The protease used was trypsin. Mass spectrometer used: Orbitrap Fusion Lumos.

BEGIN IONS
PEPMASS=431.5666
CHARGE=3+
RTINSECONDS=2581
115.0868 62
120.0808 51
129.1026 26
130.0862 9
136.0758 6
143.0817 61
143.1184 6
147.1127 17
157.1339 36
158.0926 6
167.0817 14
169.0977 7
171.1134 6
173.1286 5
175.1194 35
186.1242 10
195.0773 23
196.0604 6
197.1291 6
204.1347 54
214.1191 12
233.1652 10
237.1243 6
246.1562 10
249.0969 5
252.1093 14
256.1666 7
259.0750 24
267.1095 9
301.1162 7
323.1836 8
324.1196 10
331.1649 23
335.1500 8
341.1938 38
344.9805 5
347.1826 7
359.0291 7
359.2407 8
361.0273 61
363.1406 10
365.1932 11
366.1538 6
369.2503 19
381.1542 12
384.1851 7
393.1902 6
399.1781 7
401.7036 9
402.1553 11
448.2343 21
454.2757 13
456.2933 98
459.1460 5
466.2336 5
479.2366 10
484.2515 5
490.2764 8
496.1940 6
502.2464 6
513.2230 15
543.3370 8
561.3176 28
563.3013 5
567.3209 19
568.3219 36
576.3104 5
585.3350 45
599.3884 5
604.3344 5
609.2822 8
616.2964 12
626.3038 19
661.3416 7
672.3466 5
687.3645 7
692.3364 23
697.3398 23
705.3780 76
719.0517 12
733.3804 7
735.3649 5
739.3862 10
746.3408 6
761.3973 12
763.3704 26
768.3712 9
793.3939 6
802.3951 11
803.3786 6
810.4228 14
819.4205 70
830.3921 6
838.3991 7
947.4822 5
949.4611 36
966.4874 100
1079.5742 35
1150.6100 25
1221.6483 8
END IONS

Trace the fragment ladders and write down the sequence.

The 3+ precursor ion, m/z 431.5666, has neutral mass 1291.678 Da.

y series, reading in from the C-terminus, initial value water plus a proton (19.018):
y1 147.1127: +128.0949 = K
y2 204.1347: +57.0220 = G
y3 341.1938: +137.0591 = H
y4 454.2757: +113.0819 = L/I
y5 568.3219: +114.0462 = N
y6 705.3780: +137.0561 = H
y7 819.4205: +114.0425 = N
y8 966.4874: +147.0669 = F
y9 1079.5742: +113.0868 = L/I
y10 1150.6100: +71.0358 = A
y11 1221.6483: +71.0383 = A
From the end of the y ladder to the whole peptide (MH+): 71.04 = A

Start at 1.007 (a proton) and follow the b series from the N-terminus:
b2 143.0817: +142.0744 = tentatively A + A
b3 214.1191: +71.0374 = A

The match is AAALFNHNIHGK (calculated mass 1291.679 Da). Caveat: nothing in these steps tells L from I.

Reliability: secure
Matched peaks:
a2	115.0868
imm. F	120.0808
y1-18	129.1026
y1-17	130.0862
b2	143.0817
y1	147.1127
a3	186.1242
y2	204.1347
b3	214.1191
internal NH	252.1093
internal AAL	256.1666
y3-18	323.1836
y3	341.1938
internal HNI	365.1932
internal NHN	366.1538
internal FNH	399.1781
y7-17(2+)	401.7036
y4	454.2757
internal NHNI	479.2366
internal FNHN	513.2230
y5	568.3219
y6	705.3780
y7-17	802.3951
y7	819.4205
y8-17	949.4611
y8	966.4874
y9	1079.5742
y10	1150.6100
y11	1221.6483